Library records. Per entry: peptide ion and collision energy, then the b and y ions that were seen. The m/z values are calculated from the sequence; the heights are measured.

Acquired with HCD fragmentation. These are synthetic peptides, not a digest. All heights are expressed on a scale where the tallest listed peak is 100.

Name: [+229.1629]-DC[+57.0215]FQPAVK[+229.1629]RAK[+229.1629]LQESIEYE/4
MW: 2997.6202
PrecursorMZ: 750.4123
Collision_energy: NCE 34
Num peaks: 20
148.060 100 y1
311.124 100 y2
345.197 44 b1
505.228 47 b2
520.962 4 b9^3+
652.296 27 b3
663.727 9 b11^3+
701.422 13 b12^3+
702.889 9 b8^2+
740.432 13 y15^3+
744.108 13 b13^3+
780.355 29 b4
787.122 36 b14^3+
816.133 76 b15^3+
816.458 98 b10^2+
853.828 27 b16^3+
885.484 7 y18^3+
896.842 100 b17^3+
951.196 4 b18^3+
1110.144 11 y15^2+

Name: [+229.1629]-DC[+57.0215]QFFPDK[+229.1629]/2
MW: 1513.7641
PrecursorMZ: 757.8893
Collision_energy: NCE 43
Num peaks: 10
345.197 62 b1
376.276 100 y1
491.303 7 y2
505.228 30 b2
588.355 47 y3
633.286 52 b3
780.355 30 b4
882.492 2 y5
927.423 9 b5
1139.503 3 b7

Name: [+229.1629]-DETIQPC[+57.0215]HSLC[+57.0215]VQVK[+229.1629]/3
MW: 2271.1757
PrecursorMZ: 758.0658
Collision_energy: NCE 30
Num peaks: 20
345.197 92 b1
376.276 100 y1
474.240 90 b2
475.344 41 y2
575.287 34 b3
600.342 18 y8^2+
603.403 55 y3
605.790 29 b8^2+
649.306 51 b9^2+
688.371 41 b4
702.471 31 y4
705.848 16 b10^2+
728.884 23 y10^2+
785.863 21 b11^2+
816.430 97 b5
862.502 44 y5
975.586 30 y6
1062.618 32 y7
1073.513 20 b7
1199.677 8 y8

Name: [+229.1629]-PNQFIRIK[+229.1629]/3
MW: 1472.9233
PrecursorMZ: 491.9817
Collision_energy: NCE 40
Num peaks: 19
323.234 5 y3^2+
376.276 100 y1
379.776 5 y4^2+
441.266 43 b2
453.310 5 y5^2+
489.360 71 y2
493.293 20 b6^2+
517.340 6 y6^2+
549.835 2 b7^2+
569.324 89 b3
574.361 11 y7^2+
645.461 3 y3
716.393 48 b4
758.545 5 y4
829.477 15 b5
905.613 6 y5
1033.672 3 y6
1098.662 2 b7
1147.715 11 y7

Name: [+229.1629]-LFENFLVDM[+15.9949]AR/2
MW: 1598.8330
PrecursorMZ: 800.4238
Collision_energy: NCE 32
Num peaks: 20
175.119 36 y1
246.156 11 y2
343.254 74 b1
393.191 61 y3
490.323 28 b2
508.218 6 y4
607.287 5 y5
619.365 40 b3
720.371 5 y6
733.408 56 b4
867.439 6 y7
880.477 48 b5
981.482 14 y8
993.561 51 b6
1092.629 33 b7
1110.525 10 y9
1207.656 100 b8
1257.593 27 y10
1354.691 4 b9
1425.729 5 b10

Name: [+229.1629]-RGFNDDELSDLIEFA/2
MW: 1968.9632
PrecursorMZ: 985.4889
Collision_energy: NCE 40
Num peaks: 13
237.123 9 y2
386.271 4 b1
532.254 25 b7^2+
588.796 11 b8^2+
632.312 6 b9^2+
689.825 100 b10^2+
704.404 3 b4
746.367 6 b11^2+
819.431 11 b5
934.458 13 b6
1063.501 9 b7
1378.644 20 b10
1491.728 2 b11

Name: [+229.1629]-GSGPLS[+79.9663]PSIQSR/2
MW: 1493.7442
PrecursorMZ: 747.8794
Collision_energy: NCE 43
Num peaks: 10
175.119 78 y1
262.151 52 y2
287.192 59 b1
374.224 35 b2
431.245 100 b3
503.294 9 y4
528.298 11 b4
590.326 3 y5
641.382 20 b5
687.378 42 y6

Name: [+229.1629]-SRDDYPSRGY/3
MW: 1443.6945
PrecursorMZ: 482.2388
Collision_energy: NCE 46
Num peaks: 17
182.081 12 y1
237.155 13 b2^2+
239.103 7 y2
294.669 28 b3^2+
317.202 9 b1
352.182 100 b4^2+
395.204 4 y3
433.714 9 b5^2+
473.303 2 b2
482.236 20 y4
525.756 3 b7^2+
579.289 58 y5
588.330 2 b3
703.357 6 b4
742.352 22 y6
857.379 3 y7
972.406 2 y8

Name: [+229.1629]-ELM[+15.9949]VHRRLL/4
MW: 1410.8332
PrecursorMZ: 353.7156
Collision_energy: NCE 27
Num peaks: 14
132.102 1 y1
265.177 2 y6^3+
279.198 3 y4^2+
347.727 44 y5^2+
351.883 1 y8^3+
359.213 87 b1
389.892 1 b7^3+
397.261 100 y6^2+
401.287 2 y3
427.587 3 b8^3+
470.779 31 y7^2+
472.297 54 b2
527.321 2 y8^2+
619.332 3 b3

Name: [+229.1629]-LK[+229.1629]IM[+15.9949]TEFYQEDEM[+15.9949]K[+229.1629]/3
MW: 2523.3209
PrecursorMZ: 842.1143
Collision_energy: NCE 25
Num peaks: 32
343.254 10 b1
350.760 6 b2^2+
376.276 33 y1
407.302 12 b3^2+
448.715 4 y5^2+
480.819 12 b4^2+
512.745 17 y6^2+
523.311 27 y2
531.343 12 b5^2+
594.276 17 y7^2+
595.865 62 b6^2+
652.354 46 y3
667.810 8 y8^2+
669.399 77 b7^2+
700.512 4 b2
750.930 100 b8^2+
767.381 50 y4
813.596 4 b3
814.960 94 b9^2+
879.481 85 b10^2+
896.423 65 y5
936.995 85 b11^2+
1001.516 42 b12^2+
1024.482 40 y6
1061.679 6 b5
1075.034 19 b13^2+
1091.544 8 y13^2+
1187.545 27 y7
1190.722 8 b6
1334.614 17 y8
1337.790 15 b7
1500.854 8 b8